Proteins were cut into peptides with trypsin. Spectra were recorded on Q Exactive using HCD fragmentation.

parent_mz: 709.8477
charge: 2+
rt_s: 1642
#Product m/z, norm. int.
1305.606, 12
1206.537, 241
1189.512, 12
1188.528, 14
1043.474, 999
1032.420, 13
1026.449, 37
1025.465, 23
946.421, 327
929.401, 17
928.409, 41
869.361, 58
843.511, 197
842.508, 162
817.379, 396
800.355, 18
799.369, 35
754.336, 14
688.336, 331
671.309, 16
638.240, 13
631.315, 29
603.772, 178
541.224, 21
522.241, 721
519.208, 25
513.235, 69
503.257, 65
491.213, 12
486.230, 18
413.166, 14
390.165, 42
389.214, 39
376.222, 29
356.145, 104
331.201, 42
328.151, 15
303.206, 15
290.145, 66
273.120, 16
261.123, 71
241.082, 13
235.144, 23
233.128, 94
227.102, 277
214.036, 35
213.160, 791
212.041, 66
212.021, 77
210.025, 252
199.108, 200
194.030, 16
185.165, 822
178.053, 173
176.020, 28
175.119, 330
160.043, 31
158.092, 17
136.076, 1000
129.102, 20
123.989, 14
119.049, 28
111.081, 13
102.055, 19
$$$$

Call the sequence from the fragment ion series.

Neutral precursor mass: 1417.681 Da, from m/z 709.8477 at charge 2+.

y ions read from the C-terminal end; the starting point is water plus a proton (19.018):
y1 175.119: +156.101 = R
y2 290.145: +115.026 = D
y3 389.214: +99.069 = V
y4 503.257: +114.043 = N
y5 631.315: +128.058 = Q
y6 688.336: +57.021 = G
y7 817.379: +129.043 = E
y8 946.421: +129.042 = E
y9 1043.474: +97.053 = P
y10 1206.537: +163.063 = Y
y11 1305.606: +99.069 = V
Last y -> MH+ (whole peptide): 113.08 = L/I

b ions: N-terminus first, starting mass one proton (1.007):
b2 213.160: +212.153 = perhaps L/I + V (order unknown)
b3 376.222: +163.062 = Y

The matched sequence, LVYPEEGQNVDR, has a theoretical mass of 1417.684 Da. Note that the steps do not separate L from I.

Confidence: 0.99
Ions assigned: 175.119 y1 | 290.145 y2 | 389.214 y3 | 503.257 y4 | 631.315 y5 | 688.336 y6 | 817.379 y7 | 946.421 y8 | 1043.474 y9 | 522.241 y9(2+) | 1206.537 y10 | 603.772 y10(2+) | 1305.606 y11 | 213.160 b2 | 376.222 b3 | 158.092 y1-NH3 | 273.120 y2-NH3 | 486.230 y4-NH3 | 671.309 y6-NH3 | 799.369 y7-H2O | 800.355 y7-NH3 | 928.409 y8-H2O | 929.401 y8-NH3 | 1025.465 y9-H2O | 1026.449 y9-NH3 | 513.235 y9-H2O(2+) | 1188.528 y10-H2O | 1189.512 y10-NH3 | 185.165 a2 | 199.108 PE-CO internal | 227.102 PE internal | 233.128 YP-CO internal | 261.123 YP internal | 356.145 PEE internal | 390.165 YPE internal | 413.166 PEEG internal | 519.208 YPEE internal | 541.224 PEEGQ internal | 102.055 E immonium | 136.076 Y immonium